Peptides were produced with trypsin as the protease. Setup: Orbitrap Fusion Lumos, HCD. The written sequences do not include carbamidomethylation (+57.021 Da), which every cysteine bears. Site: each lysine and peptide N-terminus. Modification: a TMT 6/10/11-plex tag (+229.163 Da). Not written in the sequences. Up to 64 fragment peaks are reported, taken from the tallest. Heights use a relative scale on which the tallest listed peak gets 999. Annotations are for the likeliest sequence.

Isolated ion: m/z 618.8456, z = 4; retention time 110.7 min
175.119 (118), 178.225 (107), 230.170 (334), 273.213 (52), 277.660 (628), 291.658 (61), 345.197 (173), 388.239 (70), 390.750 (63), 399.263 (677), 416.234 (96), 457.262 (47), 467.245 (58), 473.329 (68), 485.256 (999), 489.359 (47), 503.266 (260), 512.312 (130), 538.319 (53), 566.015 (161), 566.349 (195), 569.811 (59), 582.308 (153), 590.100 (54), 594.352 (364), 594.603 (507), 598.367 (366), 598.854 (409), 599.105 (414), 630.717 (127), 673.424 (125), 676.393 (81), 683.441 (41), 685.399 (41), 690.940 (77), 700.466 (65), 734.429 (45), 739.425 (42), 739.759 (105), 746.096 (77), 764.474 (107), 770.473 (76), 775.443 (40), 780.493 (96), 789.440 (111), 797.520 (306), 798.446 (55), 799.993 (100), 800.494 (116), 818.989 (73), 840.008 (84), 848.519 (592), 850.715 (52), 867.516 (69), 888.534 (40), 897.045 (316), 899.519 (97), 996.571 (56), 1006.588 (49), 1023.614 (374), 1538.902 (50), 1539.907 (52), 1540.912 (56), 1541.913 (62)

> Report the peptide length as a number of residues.
Number of residues: 16.

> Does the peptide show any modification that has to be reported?
Yes. Modification entry: phosphorylation on S3.

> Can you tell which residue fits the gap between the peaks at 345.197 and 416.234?
The gap amounts to 71.037; the matching residue is alanine (A) at residue mass 71.037.

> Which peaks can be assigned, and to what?
y1+ at 175.119, intact tag at 230.170, b1+ at 345.197, a2+ at 388.239, y5-NH3++ at 390.750, y5++ at 399.263, b2+ at 416.234, b3-H3PO4+ at 485.256, y7++ at 512.312, y11+++ at 566.015, y11+++ isotope at 566.349, b4-H3PO4+ at 582.308, parent-H3PO4++++ at 594.352, parent-H3PO4++++ isotope at 594.603, y12+++ at 598.367, y13+++ at 630.717, int PAFK at 673.424, b9-H3PO4++ at 676.393, y4-NH3+ at 683.441, y8++ at 690.940, y4+ at 700.466, y9++ at 764.474, int PPAFK at 770.473, y5-NH3+ at 780.493, b11-H3PO4++ at 789.440, y5+ at 797.520, y10++ at 799.993, y10++ isotope at 800.494, y11-NH3++ at 840.008, y11++ at 848.519, y12-NH3++ at 888.534, y12++ at 897.045, int PAFKPE at 899.519, y7-NH3+ at 1006.588, y7+ at 1023.614

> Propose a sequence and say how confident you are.
DAS[Phospho]PPPAFKPEPPKAR (prob. 0.99)

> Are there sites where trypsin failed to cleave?
1 left uncut: after K14.

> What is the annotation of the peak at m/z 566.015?
At m/z 566.015: y11+++, corresponding to the last 11 residues (PAFKPEPPKAR), charge 3+.

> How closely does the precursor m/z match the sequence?
The mass error is -0.5 ppm, as the calculated m/z is 618.8459.